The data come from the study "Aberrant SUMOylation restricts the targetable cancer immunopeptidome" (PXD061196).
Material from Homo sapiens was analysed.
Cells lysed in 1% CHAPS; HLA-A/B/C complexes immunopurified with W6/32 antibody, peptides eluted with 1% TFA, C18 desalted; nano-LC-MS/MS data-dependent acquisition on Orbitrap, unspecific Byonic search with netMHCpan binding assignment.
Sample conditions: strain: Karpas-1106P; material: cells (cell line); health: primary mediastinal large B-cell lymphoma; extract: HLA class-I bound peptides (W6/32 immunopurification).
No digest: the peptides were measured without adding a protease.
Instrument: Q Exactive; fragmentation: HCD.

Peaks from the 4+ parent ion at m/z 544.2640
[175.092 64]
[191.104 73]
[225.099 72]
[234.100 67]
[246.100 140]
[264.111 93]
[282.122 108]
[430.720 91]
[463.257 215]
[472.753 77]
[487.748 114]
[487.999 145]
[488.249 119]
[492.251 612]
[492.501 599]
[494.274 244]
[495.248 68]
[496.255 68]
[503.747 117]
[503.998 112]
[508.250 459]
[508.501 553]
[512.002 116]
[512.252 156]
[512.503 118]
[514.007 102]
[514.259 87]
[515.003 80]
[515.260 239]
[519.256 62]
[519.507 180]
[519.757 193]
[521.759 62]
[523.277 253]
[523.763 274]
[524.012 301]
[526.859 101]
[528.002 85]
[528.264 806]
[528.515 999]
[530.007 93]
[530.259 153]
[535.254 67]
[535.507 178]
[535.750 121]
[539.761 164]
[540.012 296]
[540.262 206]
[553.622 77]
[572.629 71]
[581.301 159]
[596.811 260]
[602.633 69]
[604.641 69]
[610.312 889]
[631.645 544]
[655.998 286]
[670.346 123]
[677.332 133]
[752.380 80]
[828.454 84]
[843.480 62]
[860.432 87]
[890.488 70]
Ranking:
#1 GSHSM[Oxidation]RYFFTSVSRPGRGE (very high, 98%)
Calculated monoisotopic mass: 2173.0123 Da
Share of listed intensity explained: 45%
Cleavages seen: 10 of 18
Fragment annotation:
[175.092 64] [unknown]
[191.104 73] [unknown]
[225.099 72] [unknown]
[234.100 67] [unknown]
[246.100 140] [unknown]
[264.111 93] [b3-H2O]
[282.122 108] [b3]
[430.720 91] [unknown]
[463.257 215] [unknown]
[472.753 77] [y9 2+]
[487.748 114] [unknown]
[487.999 145] [unknown]
[488.249 119] [unknown]
[492.251 612] [unknown]
[492.501 599] [unknown]
[494.274 244] [unknown]
[495.248 68] [unknown]
[496.255 68] [unknown]
[503.747 117] [unknown]
[503.998 112] [unknown]
[508.250 459] [y17 4+]
[508.501 553] [y17 4+ isotope]
[512.002 116] [unknown]
[512.252 156] [unknown]
[512.503 118] [unknown]
[514.007 102] [unknown]
[514.259 87] [unknown]
[515.003 80] [unknown]
[515.260 239] [y5]
[519.256 62] [unknown]
[519.507 180] [unknown]
[519.757 193] [unknown]
[521.759 62] [unknown]
[523.277 253] [y10 2+]
[523.763 274] [unknown]
[524.012 301] [unknown]
[526.859 101] [unknown]
[528.002 85] [unknown]
[528.264 806] [precursor-CH4SO 4+]
[528.515 999] [precursor-CH4SO 4+ isotope]
[530.007 93] [y18 4+]
[530.259 153] [y18 4+ isotope]
[535.254 67] [unknown]
[535.507 178] [unknown]
[535.750 121] [unknown]
[539.761 164] [precursor-H2O 4+]
[540.012 296] [precursor-NH3 4+]
[540.262 206] [precursor-NH3 4+ isotope]
[553.622 77] [y14 3+]
[572.629 71] [unknown]
[581.301 159] [unknown]
[596.811 260] [y11 2+]
[602.633 69] [y15 3+]
[604.641 69] [unknown]
[610.312 889] [unknown]
[631.645 544] [y16 3+]
[655.998 286] [unknown]
[670.346 123] [y12 2+]
[677.332 133] [y17 3+]
[752.380 80] [unknown]
[828.454 84] [unknown]
[843.480 62] [unknown]
[860.432 87] [unknown]
[890.488 70] [unknown]